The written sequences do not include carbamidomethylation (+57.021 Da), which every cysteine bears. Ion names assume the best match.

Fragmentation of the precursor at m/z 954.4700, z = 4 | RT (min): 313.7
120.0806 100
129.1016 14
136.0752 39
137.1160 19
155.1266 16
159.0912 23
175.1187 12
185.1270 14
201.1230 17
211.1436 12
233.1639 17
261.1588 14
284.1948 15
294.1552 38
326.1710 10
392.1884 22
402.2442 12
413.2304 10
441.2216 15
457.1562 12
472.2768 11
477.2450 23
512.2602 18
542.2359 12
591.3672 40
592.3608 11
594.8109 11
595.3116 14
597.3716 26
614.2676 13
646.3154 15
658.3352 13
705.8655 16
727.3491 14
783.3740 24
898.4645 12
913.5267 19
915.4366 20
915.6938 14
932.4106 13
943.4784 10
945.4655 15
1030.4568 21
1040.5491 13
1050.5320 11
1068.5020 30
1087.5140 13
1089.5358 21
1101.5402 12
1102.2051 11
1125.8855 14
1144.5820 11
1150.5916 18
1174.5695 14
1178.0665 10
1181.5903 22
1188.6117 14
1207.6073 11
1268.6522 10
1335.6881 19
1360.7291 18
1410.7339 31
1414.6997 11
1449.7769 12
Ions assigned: 120.08 imm. F | 129.10 a2 | 136.08 imm. Y | 175.12 y1 | 294.16 b3 | 392.19 y6 2+ | 402.24 y3 | 413.23 a4 | 441.22 b4 | 477.25 y8 2+ | 512.26 b5 | 646.32 y5 | 727.35 b7 | 783.37 y6 | 1030.46 b18 2+ | 1068.50 y9 | 1101.54 y28 3+ | 1178.07 b21-H2O 2+ | 1181.59 y10
Potential peptides:
1. VGHFASQFLGYQQHDSQELLSFLLDGLHEDLNR at M+1 [about even]
2. VGHFASQFLGYQQHDSQ[Deamidated]ELLSFLLDGLHEDLNR [less likely]
The 1 Da shift has two readings: isotope or deamidation.
Source protein: Ubiquitin carboxyl-terminal hydrolase 11 (USP11, P51784); Position in protein: 386-418; Organism: Homo sapiens; Neutral mass: 3813.851 Da (M+1 peak)

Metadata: The sample under study is from Homo sapiens. Experimental condition: material: cells. Proteolysis: trypsin. Fragmented by HCD.